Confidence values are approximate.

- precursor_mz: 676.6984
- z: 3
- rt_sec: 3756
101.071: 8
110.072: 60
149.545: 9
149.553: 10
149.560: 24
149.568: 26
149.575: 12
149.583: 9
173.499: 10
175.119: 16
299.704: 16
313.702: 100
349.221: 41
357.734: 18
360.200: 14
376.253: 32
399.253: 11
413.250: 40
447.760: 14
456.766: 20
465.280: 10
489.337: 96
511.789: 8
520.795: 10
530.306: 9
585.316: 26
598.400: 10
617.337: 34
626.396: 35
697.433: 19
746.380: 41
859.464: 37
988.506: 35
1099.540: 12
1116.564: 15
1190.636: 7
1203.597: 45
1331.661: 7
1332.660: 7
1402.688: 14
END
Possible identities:
1. (tmtpro)-ALHAQSQELESAVGQR, 99%
Molecular formula: C79[13C]7H143N25[15N]2O29; Calculated monoisotopic mass: 2027.0721 Da; From protein: HAUS augmin-like complex subunit 5 (Haus5, Q9D786); Location: 357-372; Residues whose order the peaks leave open: A12-V13, G14-Q15
Marked peaks:
101.07: imm(Q)
110.07: imm(H)
175.12: y1
313.70: b3^2
349.22: b4^2
360.20: y3
376.25: b1
413.25: b5^2
447.76: b6-H2O^2
456.77: b6^2
489.34: b2
511.79: b7-H2O^2
520.80: b7^2
530.31: y5
585.32: b8^2
598.40: a3
617.34: y6
626.40: b3
697.43: b4
746.38: y7
859.46: y8
988.51: y9
1099.54: y10-NH3
1116.56: y10
1203.60: y11
1331.66: y12
1332.66: y12 iso1
1402.69: y13

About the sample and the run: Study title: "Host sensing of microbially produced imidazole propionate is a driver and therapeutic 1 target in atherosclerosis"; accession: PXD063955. Derived from Mus musculus. Digestion protease: trypsin. Mass spectrometer Orbitrap Fusion, fragmentation HCD.